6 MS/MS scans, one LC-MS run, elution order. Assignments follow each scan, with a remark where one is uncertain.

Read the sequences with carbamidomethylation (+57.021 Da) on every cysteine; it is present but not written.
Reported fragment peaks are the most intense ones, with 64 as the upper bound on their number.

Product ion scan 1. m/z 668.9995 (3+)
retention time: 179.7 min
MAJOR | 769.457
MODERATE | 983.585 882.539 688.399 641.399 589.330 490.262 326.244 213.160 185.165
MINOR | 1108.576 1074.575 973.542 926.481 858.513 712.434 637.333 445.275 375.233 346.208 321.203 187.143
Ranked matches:
  GGGTGTN(deam)GQSLTDGIVVDLSR (probable)
Modified residues: deamidation on N7 | Chemical formula: C81H137N25O34 | Monoisotopic mass: 2003.9760 Da | Intensity explained: 27% | Protein's organism: Pseudomonas putida
Fragment annotation: 375.233 (y(3)); 490.262 (y(4)); 589.330 (y(5)); 688.399 (y(6)); 858.513 (y(8)); 973.542 (y(9)); 1074.575 (y(10))

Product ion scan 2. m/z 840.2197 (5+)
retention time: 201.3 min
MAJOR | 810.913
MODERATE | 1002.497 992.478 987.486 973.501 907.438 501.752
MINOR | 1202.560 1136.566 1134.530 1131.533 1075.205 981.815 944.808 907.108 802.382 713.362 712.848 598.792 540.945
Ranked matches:
  VLDQAFGIEYVQITTIHSAMNDQPVIDAYHHEDLRR isolated at M+2 (probable)
Modified residues: none | Chemical formula: C185H284N52O58S | Monoisotopic mass: 4194.0593 Da | Intensity explained: 62% | Protein's organism: Pseudomonas putida
Fragment annotation: 540.945 (y(13)+++); 598.792 (y(9)++); 712.848 (y(11)++); 713.362 (b(7)-H2O); 810.913 (y(13)++); 907.108 (y(23)+++); 907.438 (y(23)+++ 13C); 944.808 (y(24)+++); 973.501 (b(9)); 987.486 (y(25)+++); 1136.566 (b(10)); 1202.560 (y(20)++)

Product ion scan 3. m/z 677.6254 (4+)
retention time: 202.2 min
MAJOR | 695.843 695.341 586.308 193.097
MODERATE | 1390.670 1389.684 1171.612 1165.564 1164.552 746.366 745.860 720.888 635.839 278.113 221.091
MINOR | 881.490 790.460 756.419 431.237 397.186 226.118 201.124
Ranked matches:
  ILDDTLPLLAEAGIVPTENPDKSRK isolated at M+2 (uncertain)
Fragment annotation: 586.308 (y(10)++); 635.839 (y(11)++); 720.888 (y(13)++); 756.419 (y(14)++); 881.490 (b(8)); 1171.612 (y(10))

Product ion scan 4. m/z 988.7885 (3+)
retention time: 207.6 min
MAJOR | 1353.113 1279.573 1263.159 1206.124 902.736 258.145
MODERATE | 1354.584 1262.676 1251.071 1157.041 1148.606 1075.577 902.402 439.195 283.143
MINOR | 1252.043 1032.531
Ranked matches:
  SAVFGGMSDVVEHSMQHMSDADLTAIAR isolated at M+2 (uncertain)
Fragment annotation: 258.145 (b(3)); 1032.531 (y(10)); 1157.041 (y(21)++); 1251.071 (y(23)++); 1279.573 (y(24)++); 1353.113 (y(25)++)

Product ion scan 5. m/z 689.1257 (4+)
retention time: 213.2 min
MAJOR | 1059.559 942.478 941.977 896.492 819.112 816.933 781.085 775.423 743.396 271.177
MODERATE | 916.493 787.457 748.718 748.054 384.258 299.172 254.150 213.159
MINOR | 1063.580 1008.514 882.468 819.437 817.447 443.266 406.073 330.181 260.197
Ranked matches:
  GAGLLVILDHGNGYLSLYGHNQSLLK isolated at M+1 (probable)
Modified residues: none | Chemical formula: C125H198N34O36 | Monoisotopic mass: 2751.4708 Da | Intensity explained: 55% | Protein's organism: Pseudomonas putida
Fragment annotation: 213.159 (internal LV); 260.197 (y(2)); 271.177 (a(4)); 299.172 (b(4)); 748.054 (y(20)+++); 781.085 (y(21)+++); 882.468 (y(16)++); 896.492 (y(8)); 941.977 (y(17)-H2O++); 942.478 (y(17)-NH3++); 1008.514 (y(18)++); 1059.559 (y(9))

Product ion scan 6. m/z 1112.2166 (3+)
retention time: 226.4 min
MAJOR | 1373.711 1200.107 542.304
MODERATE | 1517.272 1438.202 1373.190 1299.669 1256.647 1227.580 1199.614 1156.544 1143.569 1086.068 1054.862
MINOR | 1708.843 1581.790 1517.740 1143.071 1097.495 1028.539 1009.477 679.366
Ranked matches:
  AVADTEYSVLNDVFTGPTLIAFSNEHPGAAAR isolated at M+1 (probable)
  AVADTEYSVLN(deam)DVFTGPTLIAFSNEHPGAAAR (outside chance)
Deamidation and a 13C precursor both add about 1 Da.
Modified residues: none | Chemical formula: C148H225N39O49 | Monoisotopic mass: 3332.6313 Da | Intensity explained: 61% | Protein's organism: Pseudomonas putida
Fragment annotation (first sequence): 542.304 (y(6)); 679.366 (y(7)); 1009.477 (y(10)); 1028.539 (y(20)++); 1086.068 (y(21)++); 1143.071 (y(22)++); 1143.569 (y(22)++ 13C); 1156.544 (y(11)); 1199.614 (y(23)++); 1200.107 (y(23)++ 13C); 1227.580 (y(12)); 1708.843 (y(17))

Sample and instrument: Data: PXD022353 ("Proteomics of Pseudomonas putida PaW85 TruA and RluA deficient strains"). Sample source (organism): Pseudomonas putida KT2440. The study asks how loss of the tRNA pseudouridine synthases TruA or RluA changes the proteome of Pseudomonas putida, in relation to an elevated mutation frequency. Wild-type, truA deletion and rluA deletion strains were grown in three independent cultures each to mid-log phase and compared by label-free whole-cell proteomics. The sample: strain: PaW85 (KT2440 isogenic); material: whole cells; genotype: wild type; medium: M9 glucose + casamino acids; time: mid-log phase. Digest: trypsin. The instrument in this experiment was LTQ Orbitrap XL.